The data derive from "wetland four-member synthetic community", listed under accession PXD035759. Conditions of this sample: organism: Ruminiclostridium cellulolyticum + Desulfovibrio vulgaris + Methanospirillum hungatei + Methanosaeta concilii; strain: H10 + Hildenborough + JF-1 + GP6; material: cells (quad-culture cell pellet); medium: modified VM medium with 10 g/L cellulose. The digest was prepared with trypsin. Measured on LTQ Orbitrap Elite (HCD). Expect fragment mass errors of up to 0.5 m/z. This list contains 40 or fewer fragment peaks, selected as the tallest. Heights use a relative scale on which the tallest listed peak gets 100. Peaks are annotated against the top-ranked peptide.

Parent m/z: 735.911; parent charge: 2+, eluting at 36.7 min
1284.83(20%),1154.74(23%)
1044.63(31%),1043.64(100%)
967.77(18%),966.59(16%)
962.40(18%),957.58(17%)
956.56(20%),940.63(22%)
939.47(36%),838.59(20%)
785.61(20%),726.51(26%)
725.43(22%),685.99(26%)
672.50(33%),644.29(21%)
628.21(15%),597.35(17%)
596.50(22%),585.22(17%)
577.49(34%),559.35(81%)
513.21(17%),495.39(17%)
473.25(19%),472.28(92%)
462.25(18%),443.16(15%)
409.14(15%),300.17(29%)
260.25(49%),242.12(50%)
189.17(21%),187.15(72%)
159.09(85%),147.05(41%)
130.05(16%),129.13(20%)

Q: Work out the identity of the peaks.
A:
147.05 → y1 +K
260.25 → y2 +I
472.28 → y4 +PD
559.35 → y5 +S
672.50 → y6 +I
785.61 → y7 +L
956.56 → y9 +GN
1043.64 → y10 +S
1284.83 → y12 +LQ
187.15 → b2 +SV
300.17 → b3 +L
129.13 → y1-18
242.12 → y2-18
1154.74 → y11-17
577.49 → y11-18^2+
159.09 → a2
473.25 → y4 isotope
1044.63 → y10 isotope

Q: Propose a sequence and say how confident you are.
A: SVLQSGNLISPDIK [0.99]

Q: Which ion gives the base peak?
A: The peak at m/z 1043.64 is y10: the last 10 residues (SGNLISPDIK), charge 1+.

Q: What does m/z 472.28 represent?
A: The peak at m/z 472.28 is assigned to y4, which represents the last 4 residues (PDIK), charge 1+.

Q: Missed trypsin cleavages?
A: None.

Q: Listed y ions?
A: y1, y2, y4, y5, y6, y7, y9, y10 and y12.